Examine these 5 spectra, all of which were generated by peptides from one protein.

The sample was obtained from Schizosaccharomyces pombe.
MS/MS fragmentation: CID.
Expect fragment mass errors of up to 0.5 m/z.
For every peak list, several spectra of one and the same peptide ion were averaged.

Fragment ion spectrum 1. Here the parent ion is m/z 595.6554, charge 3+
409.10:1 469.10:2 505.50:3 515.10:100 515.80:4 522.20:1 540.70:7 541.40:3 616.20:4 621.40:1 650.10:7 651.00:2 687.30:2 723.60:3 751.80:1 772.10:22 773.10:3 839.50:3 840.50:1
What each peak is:
y7: 839.50
y9^2+: 505.50
y10^2+: 540.70
y12^2+: 650.10
y13^2+: 723.60
y14^2+: 772.10
y14^3+: 515.10
b4-H2O: 469.10
b5-H2O: 616.20
b6-H2O: 687.30
y7 M+1: 840.50
Best candidate: ELPFFAAGISMVIHPR (confident, 99%)

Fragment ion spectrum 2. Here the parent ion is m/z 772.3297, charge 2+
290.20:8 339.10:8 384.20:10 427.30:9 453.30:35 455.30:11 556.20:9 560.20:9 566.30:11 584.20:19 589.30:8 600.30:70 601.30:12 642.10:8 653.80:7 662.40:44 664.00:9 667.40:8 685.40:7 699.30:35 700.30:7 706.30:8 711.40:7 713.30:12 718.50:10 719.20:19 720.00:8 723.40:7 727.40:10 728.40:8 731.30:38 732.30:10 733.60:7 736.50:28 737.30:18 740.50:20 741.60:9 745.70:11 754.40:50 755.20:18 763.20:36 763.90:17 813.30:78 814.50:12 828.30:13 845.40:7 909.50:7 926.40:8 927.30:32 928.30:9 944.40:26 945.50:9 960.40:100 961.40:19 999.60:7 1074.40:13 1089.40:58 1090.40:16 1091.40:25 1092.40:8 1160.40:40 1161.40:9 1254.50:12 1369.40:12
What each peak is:
y2: 290.20
y3: 453.30
y4: 600.30
y5: 699.30
y6: 813.30
y7: 960.40
y8: 1089.40
y9: 1160.40
y10^2+: 662.40
b3: 384.20
b4: 455.30
b5: 584.20
b6: 731.30
b7: 845.40
b8: 944.40
b9: 1091.40
b10: 1254.50
b11: 1369.40
b5-H2O: 566.30
b6-H2O: 713.30
b7-NH3: 828.30
b8-H2O: 926.40
b9-NH3: 1074.40
a5: 556.20
parent-H2O^2+: 763.20
y4 M+1: 601.30
y5 M+1: 700.30
b6 M+1: 732.30
b8 M+1: 945.50
y7 M+1: 961.40
y8 M+1: 1090.40
b9 M+1: 1092.40
y9 M+1: 1161.40
Best candidate: GYYAEFNVM[Oxidation]YDR (confident, 99%)

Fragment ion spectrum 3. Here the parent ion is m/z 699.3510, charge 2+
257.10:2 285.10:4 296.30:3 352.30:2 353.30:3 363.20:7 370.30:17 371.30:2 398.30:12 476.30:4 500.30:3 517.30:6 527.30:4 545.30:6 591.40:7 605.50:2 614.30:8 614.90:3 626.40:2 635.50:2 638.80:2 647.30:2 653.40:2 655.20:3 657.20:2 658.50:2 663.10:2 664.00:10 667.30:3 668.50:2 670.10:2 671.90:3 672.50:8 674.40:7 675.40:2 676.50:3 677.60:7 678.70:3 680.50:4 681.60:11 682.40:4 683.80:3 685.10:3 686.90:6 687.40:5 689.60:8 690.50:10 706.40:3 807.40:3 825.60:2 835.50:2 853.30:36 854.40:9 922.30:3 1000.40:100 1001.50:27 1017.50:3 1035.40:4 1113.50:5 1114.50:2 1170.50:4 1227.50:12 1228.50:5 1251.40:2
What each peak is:
y3: 363.20
y4: 476.30
y5: 591.40
y6: 706.40
y7: 853.30
y8: 1000.40
y9: 1113.50
y10: 1170.50
y11: 1227.50
y11^2+: 614.30
b4: 285.10
b5: 398.30
b6: 545.30
b8: 807.40
b9: 922.30
b10: 1035.40
b6-H2O: 527.30
b7-H2O: 674.40
b10-H2O: 1017.50
a5: 370.30
a6: 517.30
parent-H2O^2+: 690.50
b7-H2O M+1: 675.40
y7 M+1: 854.40
y8 M+1: 1001.50
y9 M+1: 1114.50
y11 M+1: 1228.50
Best candidate: GIGGIFFDDLSEK (confident, 99%)

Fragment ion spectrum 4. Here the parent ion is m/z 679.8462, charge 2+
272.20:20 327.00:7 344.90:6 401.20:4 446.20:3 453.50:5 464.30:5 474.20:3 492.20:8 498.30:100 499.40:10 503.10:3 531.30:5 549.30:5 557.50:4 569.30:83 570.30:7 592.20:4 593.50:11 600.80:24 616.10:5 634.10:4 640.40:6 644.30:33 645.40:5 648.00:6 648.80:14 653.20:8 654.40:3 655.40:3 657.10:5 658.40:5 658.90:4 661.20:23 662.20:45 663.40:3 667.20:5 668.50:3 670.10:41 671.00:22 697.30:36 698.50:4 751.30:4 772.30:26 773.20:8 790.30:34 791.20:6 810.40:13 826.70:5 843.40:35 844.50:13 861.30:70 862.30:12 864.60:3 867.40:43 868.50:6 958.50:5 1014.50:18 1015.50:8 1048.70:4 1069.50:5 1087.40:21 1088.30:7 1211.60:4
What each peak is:
y2: 272.20
y3: 401.20
y4: 498.30
y5: 569.30
y6: 697.30
y7: 810.40
y8: 867.40
y9: 1014.50
y10^2+: 600.80
b4: 492.20
b5: 549.30
b6: 662.20
b7: 790.30
b8: 861.30
b9: 958.50
b10: 1087.40
b3-H2O: 327.00
b4-H2O: 474.20
b5-H2O: 531.30
b6-H2O: 644.30
b7-H2O: 772.30
b8-H2O: 843.40
b10-H2O: 1069.50
y4 M+1: 499.40
y5 M+1: 570.30
b6-H2O M+1: 645.40
b7-H2O M+1: 773.20
b7 M+1: 791.20
b8-H2O M+1: 844.50
b8 M+1: 862.30
y8 M+1: 868.50
y9 M+1: 1015.50
b10 M+1: 1088.30
Best candidate: GTWFGLQAPEPR (confident, 99%)

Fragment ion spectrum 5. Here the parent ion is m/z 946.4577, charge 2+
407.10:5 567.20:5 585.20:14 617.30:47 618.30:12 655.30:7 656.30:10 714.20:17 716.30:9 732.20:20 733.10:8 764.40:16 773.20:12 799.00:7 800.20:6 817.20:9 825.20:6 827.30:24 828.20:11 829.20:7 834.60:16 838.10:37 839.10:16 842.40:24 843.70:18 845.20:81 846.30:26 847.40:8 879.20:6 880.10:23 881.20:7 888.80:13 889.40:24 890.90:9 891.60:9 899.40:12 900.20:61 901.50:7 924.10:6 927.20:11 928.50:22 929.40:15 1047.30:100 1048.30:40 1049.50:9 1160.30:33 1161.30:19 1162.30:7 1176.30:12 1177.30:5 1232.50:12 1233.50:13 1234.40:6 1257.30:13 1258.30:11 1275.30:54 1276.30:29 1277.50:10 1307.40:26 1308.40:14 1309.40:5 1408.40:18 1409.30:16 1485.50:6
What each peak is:
y3: 407.10
y5: 617.30
y6: 716.30
y7: 879.20
y9: 1047.30
y10: 1160.30
y11: 1307.40
y12: 1408.40
y13^2+: 773.20
y15^2+: 888.80
b5: 585.20
b6: 732.20
b7: 845.20
b10: 1176.30
b11: 1275.30
b13: 1485.50
b5-H2O: 567.20
b6-H2O: 714.20
b7-H2O: 827.30
b8-H2O: 924.10
b11-H2O: 1257.30
a7: 817.20
y5 M+1: 618.30
b6 M+1: 733.10
b7-H2O M+1: 828.20
b7 M+1: 846.30
y9 M+1: 1048.30
y10 M+1: 1161.30
b10 M+1: 1177.30
b11-H2O M+1: 1258.30
b11 M+1: 1276.30
y11 M+1: 1308.40
y12 M+1: 1409.30
Best candidate: DC[Carbamidomethyl]AHTFLPAYVPIMEK (confident, 99%)

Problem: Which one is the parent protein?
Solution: Probable oxygen-dependent coproporphyrinogen-III oxidase (hem13, Q9UTE2).

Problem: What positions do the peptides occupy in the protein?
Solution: ELPFFAAGISMVIHPR (95-110), GIGGIFFDDLSEK (193-205), DCAHTFLPAYVPIMEK (216-231), GYYAEFNVMYDR (250-261), GTWFGLQAPEPR (262-273).

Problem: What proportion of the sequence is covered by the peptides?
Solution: 69 of the 312 residues, or 22%.